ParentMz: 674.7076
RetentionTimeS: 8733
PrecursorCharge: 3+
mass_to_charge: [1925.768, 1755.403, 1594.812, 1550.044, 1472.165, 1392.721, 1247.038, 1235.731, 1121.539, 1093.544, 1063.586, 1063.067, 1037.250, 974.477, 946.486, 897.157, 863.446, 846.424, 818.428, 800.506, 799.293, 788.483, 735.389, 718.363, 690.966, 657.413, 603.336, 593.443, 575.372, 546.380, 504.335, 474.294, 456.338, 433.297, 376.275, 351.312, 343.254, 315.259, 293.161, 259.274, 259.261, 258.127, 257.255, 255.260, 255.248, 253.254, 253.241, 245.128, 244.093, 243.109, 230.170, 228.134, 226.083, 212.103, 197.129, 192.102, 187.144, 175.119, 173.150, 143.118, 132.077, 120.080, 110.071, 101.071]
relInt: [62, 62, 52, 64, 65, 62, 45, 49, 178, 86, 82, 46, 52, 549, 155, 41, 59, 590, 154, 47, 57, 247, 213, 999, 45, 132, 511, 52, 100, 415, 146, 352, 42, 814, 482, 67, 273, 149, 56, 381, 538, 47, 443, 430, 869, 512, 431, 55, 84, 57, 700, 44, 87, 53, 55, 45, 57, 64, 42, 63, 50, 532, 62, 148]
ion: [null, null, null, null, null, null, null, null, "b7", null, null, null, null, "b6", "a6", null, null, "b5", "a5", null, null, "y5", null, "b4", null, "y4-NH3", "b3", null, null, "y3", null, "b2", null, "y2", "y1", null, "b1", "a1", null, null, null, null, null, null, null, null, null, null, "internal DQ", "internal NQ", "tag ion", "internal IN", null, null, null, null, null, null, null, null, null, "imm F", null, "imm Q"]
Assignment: (+229.16)-IMEDQQFINQLGK(+229.16)
Reliability: high
Modifications: a TMT 6/10/11-plex tag on the N-terminus and a TMT 6/10/11-plex tag on K13
Share of listed intensity explained: 56%
Backbone bonds with an ion: 11 of 12
From protein: Perilipin-2 (MGAL_10B009849, A0A8B6C3Q2)
Precursor neutral mass: 2021.101 Da
Order taken from the database: N9-Q10

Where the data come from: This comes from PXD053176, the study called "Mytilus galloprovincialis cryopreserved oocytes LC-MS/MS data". Biological source: Mytilus galloprovincialis. The digesting enzyme was trypsin. Instrument = LTQ Orbitrap Elite.